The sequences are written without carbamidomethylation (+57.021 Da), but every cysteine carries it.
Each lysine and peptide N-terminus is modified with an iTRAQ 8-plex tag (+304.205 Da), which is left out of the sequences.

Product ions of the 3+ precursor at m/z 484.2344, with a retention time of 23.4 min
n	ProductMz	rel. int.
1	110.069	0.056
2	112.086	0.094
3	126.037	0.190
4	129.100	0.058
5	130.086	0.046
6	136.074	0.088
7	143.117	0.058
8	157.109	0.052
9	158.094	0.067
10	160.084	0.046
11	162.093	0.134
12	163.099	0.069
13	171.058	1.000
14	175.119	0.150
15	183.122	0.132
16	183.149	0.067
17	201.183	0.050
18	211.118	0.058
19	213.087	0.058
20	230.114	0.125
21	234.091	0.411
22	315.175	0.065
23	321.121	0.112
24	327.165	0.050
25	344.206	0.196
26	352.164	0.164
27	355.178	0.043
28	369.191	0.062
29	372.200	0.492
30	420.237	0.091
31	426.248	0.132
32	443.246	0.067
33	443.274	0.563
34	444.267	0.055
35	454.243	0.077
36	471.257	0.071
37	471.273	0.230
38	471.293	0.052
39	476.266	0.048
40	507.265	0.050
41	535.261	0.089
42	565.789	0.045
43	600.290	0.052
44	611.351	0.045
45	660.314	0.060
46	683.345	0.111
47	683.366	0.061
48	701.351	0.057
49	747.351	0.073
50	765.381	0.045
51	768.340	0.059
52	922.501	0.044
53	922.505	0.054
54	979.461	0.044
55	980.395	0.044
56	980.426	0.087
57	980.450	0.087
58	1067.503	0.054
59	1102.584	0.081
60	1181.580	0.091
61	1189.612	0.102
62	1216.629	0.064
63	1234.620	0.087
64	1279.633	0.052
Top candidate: no confident match
Precursor neutral mass: 1449.681 Da

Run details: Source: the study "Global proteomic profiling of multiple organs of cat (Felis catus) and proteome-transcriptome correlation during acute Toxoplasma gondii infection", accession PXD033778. The sample was obtained from Felis catus. Conditions of this sample: time: 7 days post-infection. The digesting enzyme was trypsin. The peptides were measured on TripleTOF 5600.